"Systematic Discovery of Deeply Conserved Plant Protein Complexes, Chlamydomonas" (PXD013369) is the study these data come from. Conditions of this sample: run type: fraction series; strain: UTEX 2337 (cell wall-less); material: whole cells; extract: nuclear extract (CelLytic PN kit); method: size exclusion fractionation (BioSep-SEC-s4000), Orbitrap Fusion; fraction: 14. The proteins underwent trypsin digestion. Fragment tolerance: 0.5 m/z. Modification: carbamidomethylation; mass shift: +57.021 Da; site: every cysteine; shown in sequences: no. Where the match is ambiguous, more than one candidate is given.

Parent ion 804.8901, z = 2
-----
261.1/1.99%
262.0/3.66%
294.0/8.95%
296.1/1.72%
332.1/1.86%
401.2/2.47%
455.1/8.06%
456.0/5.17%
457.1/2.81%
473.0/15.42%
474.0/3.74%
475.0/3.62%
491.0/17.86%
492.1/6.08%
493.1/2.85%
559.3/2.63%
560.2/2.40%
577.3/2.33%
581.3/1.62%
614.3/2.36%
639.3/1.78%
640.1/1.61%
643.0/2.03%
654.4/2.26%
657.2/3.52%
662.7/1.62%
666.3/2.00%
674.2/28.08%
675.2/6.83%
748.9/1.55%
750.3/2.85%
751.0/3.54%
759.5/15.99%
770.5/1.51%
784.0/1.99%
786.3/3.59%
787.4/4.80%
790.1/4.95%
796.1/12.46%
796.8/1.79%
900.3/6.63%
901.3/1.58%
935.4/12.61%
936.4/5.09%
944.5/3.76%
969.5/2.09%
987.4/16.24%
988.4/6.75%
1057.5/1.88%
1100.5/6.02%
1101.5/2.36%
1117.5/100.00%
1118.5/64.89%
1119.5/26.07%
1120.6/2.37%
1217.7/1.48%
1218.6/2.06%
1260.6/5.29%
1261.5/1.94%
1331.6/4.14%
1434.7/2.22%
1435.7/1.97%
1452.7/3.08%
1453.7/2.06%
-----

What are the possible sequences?
  LFACISSRPGQCGR [high, 99%]

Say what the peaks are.
261.1 -> b2, 657.2 -> y6-NH3, 674.2 -> y6 or b6-H2O, 796.1 -> p-H2O(2+), 900.3 -> y8-NH3, 901.3 -> y8-NH3+i, 935.4 -> b8, 936.4 -> b8+i, 987.4 -> y9-NH3, 988.4 -> y9-NH3+i, 1100.5 -> y10-NH3, 1101.5 -> y10-NH3+i, 1117.5 -> y10, 1118.5 -> y10+i, 1217.7 -> b11, 1260.6 -> y11-NH3, 1261.5 -> y11-NH3+i, 1331.6 -> y12-NH3, 1434.7 -> b13, 1435.7 -> b13+i